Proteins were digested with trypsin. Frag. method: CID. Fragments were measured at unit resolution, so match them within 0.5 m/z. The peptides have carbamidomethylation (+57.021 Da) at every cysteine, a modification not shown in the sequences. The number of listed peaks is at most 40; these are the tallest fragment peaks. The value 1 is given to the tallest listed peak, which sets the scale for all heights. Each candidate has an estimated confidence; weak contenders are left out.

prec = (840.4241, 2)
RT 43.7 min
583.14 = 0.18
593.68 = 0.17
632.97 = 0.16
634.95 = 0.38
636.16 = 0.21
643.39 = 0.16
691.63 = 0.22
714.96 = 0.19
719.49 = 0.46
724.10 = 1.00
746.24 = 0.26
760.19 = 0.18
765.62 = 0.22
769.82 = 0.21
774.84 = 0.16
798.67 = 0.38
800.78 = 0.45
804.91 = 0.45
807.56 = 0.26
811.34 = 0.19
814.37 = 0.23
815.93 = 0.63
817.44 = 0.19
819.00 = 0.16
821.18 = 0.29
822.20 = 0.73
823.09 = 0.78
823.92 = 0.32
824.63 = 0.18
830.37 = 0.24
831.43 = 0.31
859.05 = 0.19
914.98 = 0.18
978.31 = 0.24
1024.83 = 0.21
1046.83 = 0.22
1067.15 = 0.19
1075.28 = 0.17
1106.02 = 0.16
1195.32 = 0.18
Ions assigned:
y5 583.14
y6 +Y 746.24
y12 2+ 719.49
b7 821.18
precursor-H2O 2+ 831.43
Candidates:
1. IEAYQDTLYAHSLR - 0.90
Mods: none | Calculated monoisotopic mass: 1678.8315 Da | Mass error: +1.3 ppm | Matched intensity: 13% | Cleavages seen: 4 of 13 | Residues whose order the peaks leave open: I1-E2, A3-T7, A10-R14